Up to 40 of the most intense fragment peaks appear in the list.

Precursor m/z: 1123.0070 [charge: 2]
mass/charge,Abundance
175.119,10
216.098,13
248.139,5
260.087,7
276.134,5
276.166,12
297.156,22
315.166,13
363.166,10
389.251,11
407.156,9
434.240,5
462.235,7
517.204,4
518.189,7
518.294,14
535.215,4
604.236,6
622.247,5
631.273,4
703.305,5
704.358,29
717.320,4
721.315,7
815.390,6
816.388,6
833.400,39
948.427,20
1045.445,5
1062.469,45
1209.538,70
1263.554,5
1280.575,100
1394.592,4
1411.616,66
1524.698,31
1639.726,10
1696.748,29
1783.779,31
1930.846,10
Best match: VSQFSGDLMAFNDEGEEITR
How sure: 0.99
Modified residues: none | Theoretical neutral mass: 2244.0005 Da | Precursor error: -0.5 ppm | Share of listed intensity explained: 95% | Neutral mass: 2243.999 Da
Labelled peaks:
- y1, 175.12
- internal-SQ, 216.10
- internal-QF-CO, 248.14
- internal-SGD, 260.09
- internal-QF, 276.13
- y2, 276.17
- b3-H2O, 297.16
- b3, 315.17
- internal-SQF, 363.17
- y3, 389.25
- internal-FSGD, 407.16
- a4, 434.24
- b4, 462.24
- y4, 518.29
- b7-H2O, 703.31
- y6, 704.36
- b7, 721.32
- y7-H2O, 815.39
- b8-H2O, 816.39
- y7, 833.40
- y8, 948.43
- y9-NH3, 1045.45
- y9, 1062.47
- y10, 1209.54
- y11-NH3, 1263.55
- y11, 1280.58
- b13-H2O, 1394.59
- y12, 1411.62
- y13, 1524.70
- y14, 1639.73
- y15, 1696.75
- y16, 1783.78
- y17, 1930.85

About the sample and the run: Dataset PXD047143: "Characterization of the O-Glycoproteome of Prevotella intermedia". Sample from Prevotella intermedia ATCC 25611 = DSM 20706. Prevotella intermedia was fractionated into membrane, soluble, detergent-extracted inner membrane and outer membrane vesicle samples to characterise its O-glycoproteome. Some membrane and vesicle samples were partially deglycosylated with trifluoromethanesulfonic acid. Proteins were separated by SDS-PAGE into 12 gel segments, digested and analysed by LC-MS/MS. Protein cleavage by trypsin. The instrument in this experiment was Orbitrap Fusion Lumos.